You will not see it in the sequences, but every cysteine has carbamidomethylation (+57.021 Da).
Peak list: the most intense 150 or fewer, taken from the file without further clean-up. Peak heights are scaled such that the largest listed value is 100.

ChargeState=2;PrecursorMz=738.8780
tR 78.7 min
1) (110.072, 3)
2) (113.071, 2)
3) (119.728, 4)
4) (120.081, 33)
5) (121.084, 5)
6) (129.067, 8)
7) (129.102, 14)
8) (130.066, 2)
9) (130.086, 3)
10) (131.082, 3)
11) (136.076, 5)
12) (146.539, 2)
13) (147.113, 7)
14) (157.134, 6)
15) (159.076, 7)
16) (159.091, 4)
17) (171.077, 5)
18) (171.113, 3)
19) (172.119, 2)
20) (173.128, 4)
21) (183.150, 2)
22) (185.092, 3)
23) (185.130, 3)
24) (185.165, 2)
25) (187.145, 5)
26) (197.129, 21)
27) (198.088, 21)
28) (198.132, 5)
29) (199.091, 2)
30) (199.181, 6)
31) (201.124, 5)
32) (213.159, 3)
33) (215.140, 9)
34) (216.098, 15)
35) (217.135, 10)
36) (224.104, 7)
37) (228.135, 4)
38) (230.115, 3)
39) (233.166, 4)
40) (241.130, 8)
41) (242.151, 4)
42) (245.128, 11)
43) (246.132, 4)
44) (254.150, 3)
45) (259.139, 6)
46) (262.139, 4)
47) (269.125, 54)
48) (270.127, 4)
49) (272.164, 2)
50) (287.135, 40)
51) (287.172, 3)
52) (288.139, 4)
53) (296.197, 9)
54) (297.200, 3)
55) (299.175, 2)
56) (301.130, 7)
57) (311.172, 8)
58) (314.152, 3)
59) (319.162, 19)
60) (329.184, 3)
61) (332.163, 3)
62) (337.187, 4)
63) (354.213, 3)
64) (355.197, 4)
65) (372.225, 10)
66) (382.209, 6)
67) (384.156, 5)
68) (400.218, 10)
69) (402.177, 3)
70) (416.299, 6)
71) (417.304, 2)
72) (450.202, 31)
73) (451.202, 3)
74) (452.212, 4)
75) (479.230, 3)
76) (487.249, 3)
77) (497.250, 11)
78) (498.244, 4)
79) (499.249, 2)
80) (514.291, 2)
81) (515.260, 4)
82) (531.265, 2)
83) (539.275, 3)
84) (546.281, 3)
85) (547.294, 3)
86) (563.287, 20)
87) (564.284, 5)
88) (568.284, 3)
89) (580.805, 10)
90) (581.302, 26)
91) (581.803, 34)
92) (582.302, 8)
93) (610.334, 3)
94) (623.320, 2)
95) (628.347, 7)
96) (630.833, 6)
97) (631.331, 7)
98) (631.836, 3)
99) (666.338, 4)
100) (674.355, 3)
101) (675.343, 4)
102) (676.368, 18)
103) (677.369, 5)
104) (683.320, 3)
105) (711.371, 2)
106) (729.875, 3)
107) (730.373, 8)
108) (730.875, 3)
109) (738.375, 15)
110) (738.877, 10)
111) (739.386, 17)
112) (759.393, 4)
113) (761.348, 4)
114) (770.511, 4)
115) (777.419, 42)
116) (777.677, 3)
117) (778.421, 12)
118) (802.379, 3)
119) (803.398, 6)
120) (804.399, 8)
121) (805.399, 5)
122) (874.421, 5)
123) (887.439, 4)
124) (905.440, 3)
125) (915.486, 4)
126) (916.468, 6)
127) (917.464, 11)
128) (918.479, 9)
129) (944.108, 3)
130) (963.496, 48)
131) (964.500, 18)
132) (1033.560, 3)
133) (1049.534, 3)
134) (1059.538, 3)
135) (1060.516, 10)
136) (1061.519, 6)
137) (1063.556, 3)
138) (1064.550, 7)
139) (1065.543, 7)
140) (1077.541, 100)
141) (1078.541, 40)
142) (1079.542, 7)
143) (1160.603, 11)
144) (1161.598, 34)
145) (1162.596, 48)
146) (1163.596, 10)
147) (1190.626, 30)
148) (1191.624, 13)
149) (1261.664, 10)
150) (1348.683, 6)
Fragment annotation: 147.11 (y1); 262.14 (y2); 319.16 (y3); 450.20 (y4); 563.29 (y5); 676.37 (y6); 777.42 (y7); 963.50 (y8); 1077.54 (y9); 539.28 (y9++); 1190.63 (y10); 1261.66 (y11); 631.33 (y11++); 1348.68 (y12); 129.07 (b2); 216.10 (b3); 287.14 (b4); 400.22 (b5); 129.10 (y1-H2O); 130.09 (y1-NH3); 1059.54 (y9-H2O); 1060.52 (y9-NH3); 666.34 (y12-NH3++); 198.09 (b3-H2O); 269.13 (b4-H2O); 382.21 (b5-H2O); 683.32 (b7-NH3); 259.14 (a4); 372.23 (a5); 729.88 (precursor-H2O++); 730.37 (precursor-NH3++); 738.88 (precursor++); 131.08 (AS-CO internal); 157.13 (AI-CO internal); 159.08 (AS internal); 185.13 (AI internal); 187.15 (TL-CO internal); 197.13 (TL-H2O internal); 215.14 (TL internal); 228.14 (IN internal); 230.12 (ASA internal); 301.13 (NW internal); 402.18 (NWT internal); 515.26 (INWT internal); 159.09 (Imm-W); 198.13 (TL-H2O internal iso1); 199.09 (b3-H2O iso1); 270.13 (b4-H2O iso1); 288.14 (b4 iso1); 451.20 (y4 iso1); 631.84 (y11++ iso1); 677.37 (y6 iso1); 730.88 (precursor-NH3++ iso1); 778.42 (y7 iso1); 964.50 (y8 iso1); 1061.52 (y9-NH3 iso1); 1078.54 (y9 iso1); 1079.54 (y9 iso2); 1191.62 (y10 iso1)
Candidate: GASAINWTLIMGDK - almost certain
Monoisotopic mass: 1475.7442 Da
Error: -1.9 ppm
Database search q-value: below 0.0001
Residues the ladder does not order: G1-A2

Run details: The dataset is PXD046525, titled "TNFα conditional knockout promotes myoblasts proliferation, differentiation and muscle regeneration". The sample originates from Mus musculus. Experimental condition: material: primary myoblasts; genotype: floxed control (Tnf flox); time: 2 days differentiation; extract: cytoplasmic protein fraction. Peptides were generated by digestion with trypsin. Mass spectrometer Orbitrap Exploris 480, fragmentation HCD.